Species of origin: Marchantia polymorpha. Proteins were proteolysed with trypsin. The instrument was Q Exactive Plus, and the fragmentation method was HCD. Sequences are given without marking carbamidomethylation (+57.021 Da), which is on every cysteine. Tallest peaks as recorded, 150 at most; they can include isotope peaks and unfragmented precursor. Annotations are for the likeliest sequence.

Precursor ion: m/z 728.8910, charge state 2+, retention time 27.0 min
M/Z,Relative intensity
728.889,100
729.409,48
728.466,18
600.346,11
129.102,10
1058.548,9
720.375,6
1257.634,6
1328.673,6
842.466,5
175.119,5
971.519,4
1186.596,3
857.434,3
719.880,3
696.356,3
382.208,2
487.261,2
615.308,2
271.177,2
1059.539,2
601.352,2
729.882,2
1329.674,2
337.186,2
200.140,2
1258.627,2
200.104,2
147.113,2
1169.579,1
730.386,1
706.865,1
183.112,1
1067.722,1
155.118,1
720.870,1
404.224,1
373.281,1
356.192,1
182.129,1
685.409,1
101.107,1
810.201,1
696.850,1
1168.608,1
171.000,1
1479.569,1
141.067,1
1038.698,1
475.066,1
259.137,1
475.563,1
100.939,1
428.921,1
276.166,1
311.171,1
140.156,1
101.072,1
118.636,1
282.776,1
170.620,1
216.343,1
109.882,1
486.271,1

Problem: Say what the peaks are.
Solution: 175.119 [y1], 276.166 [y2], 404.224 [y3], 600.346 [y5], 842.466 [y7], 971.519 [y8], 1058.548 [y9], 1186.596 [y10], 1257.634 [y11], 1328.673 [y12], 200.140 [b2], 271.177 [b3], 486.271 [b5], 615.308 [b6], 857.434 [b8], 259.137 [y2-NH3], 1168.608 [y10-H2O], 1169.579 [y10-NH3], 182.129 [b2-H2O], 183.112 [b2-NH3], 382.208 [b4-NH3], 356.192 [b7-NH3++], 101.107 [a1], 719.880 [prec-H2O++], 720.375 [prec-NH3++], 728.889 [prec++], 200.104 [AQ internal], 101.072 [imm(Q)], 601.352 [y5 isotope], 720.870 [prec-NH3++ isotope], 1258.627 [y11 isotope], 1329.674 [y12 isotope]

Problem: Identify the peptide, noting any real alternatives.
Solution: KAAQSEIEPVQTR
Confidence: 0.99

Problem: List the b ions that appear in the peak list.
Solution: b2, b3, b5, b6 and b8.